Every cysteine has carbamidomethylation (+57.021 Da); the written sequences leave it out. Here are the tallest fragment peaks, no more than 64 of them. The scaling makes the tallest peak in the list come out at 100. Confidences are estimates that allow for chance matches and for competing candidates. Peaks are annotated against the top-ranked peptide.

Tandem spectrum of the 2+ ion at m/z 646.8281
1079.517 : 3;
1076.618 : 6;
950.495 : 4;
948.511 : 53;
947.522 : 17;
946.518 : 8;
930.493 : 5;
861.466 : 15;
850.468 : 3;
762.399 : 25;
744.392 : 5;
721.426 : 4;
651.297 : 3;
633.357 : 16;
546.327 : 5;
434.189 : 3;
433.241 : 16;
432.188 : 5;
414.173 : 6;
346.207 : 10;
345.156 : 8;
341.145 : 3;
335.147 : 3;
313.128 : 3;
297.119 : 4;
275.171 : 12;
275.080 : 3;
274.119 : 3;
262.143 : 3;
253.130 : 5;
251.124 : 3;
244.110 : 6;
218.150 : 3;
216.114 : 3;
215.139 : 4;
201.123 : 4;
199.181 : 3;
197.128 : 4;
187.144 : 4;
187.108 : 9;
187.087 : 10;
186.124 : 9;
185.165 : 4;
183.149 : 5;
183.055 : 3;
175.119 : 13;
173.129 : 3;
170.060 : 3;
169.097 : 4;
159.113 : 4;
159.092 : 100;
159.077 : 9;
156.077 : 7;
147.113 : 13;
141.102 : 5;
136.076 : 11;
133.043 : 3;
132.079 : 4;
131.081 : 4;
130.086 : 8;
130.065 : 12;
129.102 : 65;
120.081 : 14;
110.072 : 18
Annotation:
129.10 y1-H2O
130.09 y1-NH3
131.08 a2
147.11 y1
159.08 b2
159.09 W immonium
159.11 SV-CO internal
169.10 SV-H2O internal
187.11 SV internal
201.12 y2-NH3
216.11 GW-CO internal
218.15 y2
244.11 GW internal
274.12 WS internal
275.17 y3
345.16 b3
346.21 y4
414.17 b4-H2O
432.19 b4
433.24 y5
546.33 y6
633.36 y7
744.39 y8-H2O
762.40 y8
861.47 y9
930.49 y10-H2O
Possible peptides:
1. TGWSVESLSAGAK (prob. 0.99)
Mods: none
Chemical formula: C56H89N15O20
Error: +0.6 ppm
Share of listed intensity explained: 57%
Backbone bonds with an ion: 11 of 12
Source protein: SFRICE_000263 (SFRICE_000263, A0A2H1W784)
Precursor neutral mass: 1291.642 Da
Stretches of unproven order: T1-G2

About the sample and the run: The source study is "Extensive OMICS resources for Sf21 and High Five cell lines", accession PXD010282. Species listed for the study: Spodoptera frugiperda and Trichoplusia ni. Sample details: strain: Sf21; material: cells; extract: tryptic peptides, high pH reversed-phase prefractionated; method: MaxQuant Andromeda peak list, HCD FTMS. The digestion used trypsin. Multiply charged fragments may be listed at their singly charged m/z, since the data were charge-deconvoluted.